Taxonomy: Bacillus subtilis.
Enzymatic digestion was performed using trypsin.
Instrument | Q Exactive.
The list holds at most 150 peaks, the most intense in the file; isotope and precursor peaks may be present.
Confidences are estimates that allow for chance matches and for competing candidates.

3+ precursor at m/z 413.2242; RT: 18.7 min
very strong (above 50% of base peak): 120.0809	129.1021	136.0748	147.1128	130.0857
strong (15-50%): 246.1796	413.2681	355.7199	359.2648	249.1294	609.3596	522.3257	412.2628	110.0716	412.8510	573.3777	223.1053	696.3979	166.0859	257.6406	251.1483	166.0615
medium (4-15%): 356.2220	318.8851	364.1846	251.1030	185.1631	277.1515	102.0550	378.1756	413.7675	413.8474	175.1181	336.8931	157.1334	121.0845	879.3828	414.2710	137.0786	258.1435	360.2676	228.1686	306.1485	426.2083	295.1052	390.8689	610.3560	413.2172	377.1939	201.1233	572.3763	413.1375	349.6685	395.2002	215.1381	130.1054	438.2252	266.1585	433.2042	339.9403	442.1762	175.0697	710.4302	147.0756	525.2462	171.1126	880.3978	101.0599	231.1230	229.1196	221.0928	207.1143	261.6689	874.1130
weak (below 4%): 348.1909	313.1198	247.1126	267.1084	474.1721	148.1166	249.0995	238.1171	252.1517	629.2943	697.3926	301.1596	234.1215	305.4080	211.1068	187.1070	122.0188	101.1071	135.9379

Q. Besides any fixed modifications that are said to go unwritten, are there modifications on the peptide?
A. No, none to report.

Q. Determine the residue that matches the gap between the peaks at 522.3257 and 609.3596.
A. The peaks are 87.0339 apart, matching serine (S) with residue mass 87.0320.

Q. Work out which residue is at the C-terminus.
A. Lysine (K)

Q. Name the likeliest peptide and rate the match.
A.
1. KHEFSSYLVK: high, 99%

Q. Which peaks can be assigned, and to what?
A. {"147.1128": "y1", "246.1796": "y2", "359.2648": "y3", "522.3257": "y4", "261.6689": "y4++", "609.3596": "y5", "696.3979": "y6", "266.1585": "b2", "395.2002": "b3", "629.2943": "b5", "879.3828": "b7", "129.1021": "y1-H2O", "130.0857": "y1-NH3", "228.1686": "y2-H2O", "249.1294": "b2-NH3", "377.1939": "b3-H2O", "378.1756": "b3-NH3", "525.2462": "b4-NH3", "306.1485": "b5-H2O++", "349.6685": "b6-H2O++", "101.1071": "a1", "147.0756": "int(SS-CO)", "175.0697": "int(SS)", "223.1053": "int(SY-CO)", "251.1030": "int(SY)", "267.1084": "int(HE)", "277.1515": "int(YL)", "364.1846": "int(SYL)", "102.0550": "imm. E", "110.0716": "imm. H", "120.0809": "imm. F", "136.0748": "imm. Y", "121.0845": "imm. F isotope", "130.1054": "y1-H2O isotope", "137.0786": "imm. Y isotope", "148.1166": "y1 isotope", "360.2676": "y3 isotope"}

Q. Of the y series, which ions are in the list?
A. y1, y2, y3, y4, y5 and y6.

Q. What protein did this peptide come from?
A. 1-pyrroline-5-carboxylate dehydrogenase (rocA, P39634), residues 112 to 121.

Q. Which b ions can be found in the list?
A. b2, b3, b5 and b7.